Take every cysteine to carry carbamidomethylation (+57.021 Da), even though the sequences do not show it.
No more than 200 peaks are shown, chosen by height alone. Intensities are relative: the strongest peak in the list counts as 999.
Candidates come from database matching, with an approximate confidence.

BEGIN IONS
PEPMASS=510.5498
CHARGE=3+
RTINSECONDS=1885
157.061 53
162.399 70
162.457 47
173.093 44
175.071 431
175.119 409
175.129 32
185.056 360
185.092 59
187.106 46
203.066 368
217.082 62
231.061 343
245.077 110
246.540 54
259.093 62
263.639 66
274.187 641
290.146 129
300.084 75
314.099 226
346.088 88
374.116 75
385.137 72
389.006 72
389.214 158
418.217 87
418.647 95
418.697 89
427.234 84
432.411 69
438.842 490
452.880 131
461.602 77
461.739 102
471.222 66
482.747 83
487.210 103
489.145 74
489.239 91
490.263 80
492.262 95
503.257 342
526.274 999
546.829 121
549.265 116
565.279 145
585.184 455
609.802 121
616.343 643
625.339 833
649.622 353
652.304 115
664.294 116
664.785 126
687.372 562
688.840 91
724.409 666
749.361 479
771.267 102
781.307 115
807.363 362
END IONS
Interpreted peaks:
175.119: y1 +R
290.146: y2 +D
389.214: y3 +V
526.274: y4 +H
263.639: y4++
625.339: y5 +V
724.409: y6 +V
427.234: y7++ +E
549.265: y9++ +DE
664.294: y11++ +DD
203.066: b2 +DS
482.747: y8-H2O++
185.056: b2-H2O
300.084: b3-H2O
175.071: a2
346.088: DDD internal
374.116: DEE internal
489.145: DDEE internal
Peptide call: DSDDDEEVVHVDR (confidence 0.99)
Elemental formula: C60H92N18O29
Source protein: Syntaxin-1B (LOC113119657, A0A6P6RH79)
Protein positions: 13-25
Precursor neutral mass: 1528.628 Da
Residues whose order the peaks leave open: D1-S2, D5-E6

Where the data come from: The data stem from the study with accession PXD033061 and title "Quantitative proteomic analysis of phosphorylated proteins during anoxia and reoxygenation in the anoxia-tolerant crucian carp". The sample material stems from Carassius carassius. Sample conditions: material: brain; extract: phosphopeptides (TiO2 enrichment). For digestion, trypsin was used. Tandem mass spectra were obtained on Q Exactive.